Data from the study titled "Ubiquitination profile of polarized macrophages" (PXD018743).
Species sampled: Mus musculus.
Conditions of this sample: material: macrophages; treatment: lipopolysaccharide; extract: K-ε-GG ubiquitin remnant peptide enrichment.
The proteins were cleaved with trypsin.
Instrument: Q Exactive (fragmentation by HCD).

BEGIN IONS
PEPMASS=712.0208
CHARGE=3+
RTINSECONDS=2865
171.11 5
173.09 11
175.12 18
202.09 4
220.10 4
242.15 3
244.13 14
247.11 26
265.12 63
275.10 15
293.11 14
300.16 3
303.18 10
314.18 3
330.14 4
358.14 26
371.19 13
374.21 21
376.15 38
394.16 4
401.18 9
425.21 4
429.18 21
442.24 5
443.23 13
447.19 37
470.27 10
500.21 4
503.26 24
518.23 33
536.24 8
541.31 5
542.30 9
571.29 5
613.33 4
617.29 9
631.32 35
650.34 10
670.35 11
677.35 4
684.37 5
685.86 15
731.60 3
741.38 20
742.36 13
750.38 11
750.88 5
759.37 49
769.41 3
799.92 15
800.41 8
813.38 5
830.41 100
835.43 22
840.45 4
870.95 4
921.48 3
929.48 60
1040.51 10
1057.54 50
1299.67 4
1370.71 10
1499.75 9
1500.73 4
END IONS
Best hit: EYTAAVEAK[GG]QVAQQEAQR
P(correct): 0.99
Calculated mass: 2133.0451 Da
Matched intensity: 82%
Bonds covered: 16 of 17
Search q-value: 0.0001
Order not fixed by the main ion series: E1-Y2
Labelled peaks:
171.11  internal AV
173.09  internal TA
175.12  y1
242.15  internal AAV
244.13  internal TAA
265.12  a2
275.10  b2-H2O
293.11  b2
300.16  internal AVE
303.18  y2
314.18  internal AK[GG]
371.19  internal AAVE
374.21  y3
376.15  b3-H2O
394.16  b3
425.21  internal EAK[GG]-H2O
442.24  internal AK[GG]Q
443.23  internal EAK[GG]
447.19  b4-H2O
470.27  internal K[GG]QV
503.26  y4
518.23  b5-H2O
536.24  b5
541.31  internal AK[GG]QV
542.30  internal VEAK[GG]
571.29  internal EAK[GG]Q
617.29  b6-H2O
631.32  y5
650.34  y10++
677.35  y11-NH3++
685.86  y11++
750.38  y12++
759.37  y6
799.92  y13++
813.38  y7-NH3
830.41  y7
835.43  y14++
870.95  y15++
921.48  y16++
929.48  y8
1040.51  y9-NH3
1057.54  y9
1299.67  y10
1370.71  y11
1499.75  y12